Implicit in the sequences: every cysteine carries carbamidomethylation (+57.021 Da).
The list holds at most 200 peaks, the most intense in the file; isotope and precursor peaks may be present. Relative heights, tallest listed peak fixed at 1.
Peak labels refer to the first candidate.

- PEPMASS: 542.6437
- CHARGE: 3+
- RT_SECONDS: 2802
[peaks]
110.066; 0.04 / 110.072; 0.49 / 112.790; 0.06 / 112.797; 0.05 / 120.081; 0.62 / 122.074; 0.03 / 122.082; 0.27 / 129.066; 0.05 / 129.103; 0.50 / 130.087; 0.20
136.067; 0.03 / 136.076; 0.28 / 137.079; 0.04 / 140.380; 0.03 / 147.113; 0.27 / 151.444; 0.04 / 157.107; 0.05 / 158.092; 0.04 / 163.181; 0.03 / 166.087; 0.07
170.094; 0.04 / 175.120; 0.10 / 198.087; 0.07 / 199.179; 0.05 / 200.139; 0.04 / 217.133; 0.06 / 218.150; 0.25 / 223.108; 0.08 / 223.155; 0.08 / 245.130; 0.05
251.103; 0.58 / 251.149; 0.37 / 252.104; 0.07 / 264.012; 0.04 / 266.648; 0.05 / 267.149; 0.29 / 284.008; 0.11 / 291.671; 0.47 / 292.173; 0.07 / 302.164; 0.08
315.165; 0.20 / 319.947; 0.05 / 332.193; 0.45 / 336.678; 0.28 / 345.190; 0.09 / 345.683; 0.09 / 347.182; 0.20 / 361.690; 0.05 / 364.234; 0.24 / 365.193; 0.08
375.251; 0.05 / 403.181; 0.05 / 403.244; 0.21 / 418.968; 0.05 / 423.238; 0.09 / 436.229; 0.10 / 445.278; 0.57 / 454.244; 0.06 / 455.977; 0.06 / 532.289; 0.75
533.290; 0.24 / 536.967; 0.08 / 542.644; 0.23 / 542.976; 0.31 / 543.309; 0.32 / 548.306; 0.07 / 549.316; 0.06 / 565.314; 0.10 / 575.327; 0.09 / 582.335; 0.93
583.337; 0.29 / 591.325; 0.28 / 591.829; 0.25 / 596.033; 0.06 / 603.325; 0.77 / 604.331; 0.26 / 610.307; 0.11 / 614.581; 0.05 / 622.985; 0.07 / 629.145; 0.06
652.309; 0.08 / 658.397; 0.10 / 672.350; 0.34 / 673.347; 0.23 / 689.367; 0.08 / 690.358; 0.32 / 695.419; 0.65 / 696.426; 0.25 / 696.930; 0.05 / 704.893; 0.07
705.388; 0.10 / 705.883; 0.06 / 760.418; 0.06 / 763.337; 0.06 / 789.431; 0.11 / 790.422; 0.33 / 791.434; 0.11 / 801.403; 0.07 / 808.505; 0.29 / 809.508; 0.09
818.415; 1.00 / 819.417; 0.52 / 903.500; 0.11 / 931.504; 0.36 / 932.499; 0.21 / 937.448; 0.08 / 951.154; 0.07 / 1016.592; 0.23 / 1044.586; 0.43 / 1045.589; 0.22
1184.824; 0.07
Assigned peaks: 147.113 y(1), 218.150 y(2), 332.193 y(3), 445.278 y(4), 582.335 y(5), 291.671 y(5) 2+, 695.419 y(6), 808.505 y(7), 403.244 b(3), 532.289 b(4), 266.648 b(4) 2+, 603.325 b(5), 302.164 b(5) 2+, 690.358 b(6), 345.683 b(6) 2+, 818.415 b(7), 931.504 b(8), 1044.586 b(9), 591.325 b(10) 2+, 704.893 b(12) 2+, 129.103 y(1)-H2O, 130.087 y(1)-NH3, 200.139 y(2)-H2O, 315.165 y(3)-NH3, 565.314 y(5)-NH3, 672.350 b(6)-H2O, 336.678 b(6)-H2O 2+, 375.251 a(3), 575.327 a(5), 790.422 a(7), 903.500 a(8), 1016.592 a(9), 536.967 p-NH3 3+, 542.644 p 3+, 223.155 LH-CO internal, 251.149 LH internal, 364.234 LLH internal, 365.193 HLN internal, 436.229 HLNA internal, 110.072 Imm-H, 120.081 Imm-F, 292.173 y(5) 2+ isotope, 533.290 b(4) isotope, 542.976 p 3+ isotope, 543.309 p 3+ 2nd isotope, 583.337 y(5) isotope, 591.829 b(10) 2+ isotope, 604.331 b(5) isotope, 696.426 y(6) isotope, 809.508 y(7) isotope, 819.417 b(7) isotope, 1045.589 b(9) isotope
Best match: RFVEASQLLHLNAK
Certainty: 99%
Other contenders: n/a
Calculated mass: 1624.9049 Da | Source protein: Uncharacterized protein C3orf20 (C3orf20, Q8ND61) | Taxon: Homo sapiens | Precursor neutral mass: 1624.909 Da

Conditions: Taxonomy: Homo sapiens. The enzyme used for digestion was trypsin. Fragment ions were generated by HCD.